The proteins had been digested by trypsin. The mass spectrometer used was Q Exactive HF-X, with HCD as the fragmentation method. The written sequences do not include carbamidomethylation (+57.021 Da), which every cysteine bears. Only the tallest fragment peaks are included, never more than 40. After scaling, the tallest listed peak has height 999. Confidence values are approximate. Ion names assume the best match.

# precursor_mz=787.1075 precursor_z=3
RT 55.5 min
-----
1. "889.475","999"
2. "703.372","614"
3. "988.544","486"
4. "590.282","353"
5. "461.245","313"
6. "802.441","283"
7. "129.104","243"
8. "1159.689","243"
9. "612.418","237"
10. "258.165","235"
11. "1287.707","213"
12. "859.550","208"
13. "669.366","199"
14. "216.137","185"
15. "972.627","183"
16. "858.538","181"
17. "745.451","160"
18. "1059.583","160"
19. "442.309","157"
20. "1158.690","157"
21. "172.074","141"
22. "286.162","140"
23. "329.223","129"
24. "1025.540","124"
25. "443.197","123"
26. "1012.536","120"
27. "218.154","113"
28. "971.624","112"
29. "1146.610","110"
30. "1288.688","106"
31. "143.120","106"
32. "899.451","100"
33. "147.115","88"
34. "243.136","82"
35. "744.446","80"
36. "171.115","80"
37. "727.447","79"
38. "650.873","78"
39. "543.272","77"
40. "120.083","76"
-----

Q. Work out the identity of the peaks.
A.
- y1 +K, 147.115
- y2 +A, 218.154
- y5 +GGE, 461.245
- y6 +E, 590.282
- y7 +L, 703.372
- y8 +V, 802.441
- y9 +S, 889.475
- y10 +V, 988.544
- y11 +A, 1059.583
- y12 +S, 1146.610
- b2 +SK, 216.137
- b3 +I, 329.223
- b4 +I, 442.309
- b6 +GI, 612.418
- b7 +D, 727.447
- b13++, 650.873
- y1-H2O, 129.104
- internal-IG-CO, 143.120
- internal-IG, 171.115
- internal-LE, 243.136

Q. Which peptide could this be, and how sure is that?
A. SKIIGIDLGTTNSAVSVLEGGEAK (prob. 99%)

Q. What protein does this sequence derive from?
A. Chaperone protein DnaK (dnaK, A0A1D2KP24, Brochothrix thermosphacta), residues 2 to 25.

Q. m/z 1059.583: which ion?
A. m/z 1059.583 corresponds to y11, i.e. the last 11 residues (AVSVLEGGEAK), charge 1+.

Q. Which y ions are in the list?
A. y1, y2, y5, y6, y7, y8, y9, y10, y11 and y12.

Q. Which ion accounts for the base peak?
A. The ion observed at m/z 889.475 is y9. It represents the last 9 residues (SVLEGGEAK), charge 1+.